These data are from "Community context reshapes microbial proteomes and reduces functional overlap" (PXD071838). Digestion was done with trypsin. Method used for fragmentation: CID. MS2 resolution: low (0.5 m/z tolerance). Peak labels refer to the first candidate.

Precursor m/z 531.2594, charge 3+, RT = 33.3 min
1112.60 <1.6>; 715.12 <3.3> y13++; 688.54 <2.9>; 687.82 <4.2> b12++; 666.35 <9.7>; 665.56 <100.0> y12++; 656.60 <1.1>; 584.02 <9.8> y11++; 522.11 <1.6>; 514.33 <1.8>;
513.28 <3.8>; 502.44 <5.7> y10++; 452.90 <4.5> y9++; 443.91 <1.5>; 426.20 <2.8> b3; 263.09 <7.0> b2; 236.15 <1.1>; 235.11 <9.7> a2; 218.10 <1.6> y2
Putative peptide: YVYYVSPDGSKDAK (confidence 0.90)
Mods: none; Calculated monoisotopic mass: 1590.7566 Da; Matched intensity: 86%; Cleavages seen: 6 of 13; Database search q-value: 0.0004; Protein match: Putative cell wall binding repeat-containing protein (SAMN02745229_04032, A0A1M6G673); Location: 1423-1436; Species: Butyrivibrio fibrisolvens; Measured neutral mass: 1590.756 Da; Order not fixed by the main ion series: S6-D12, A13-K14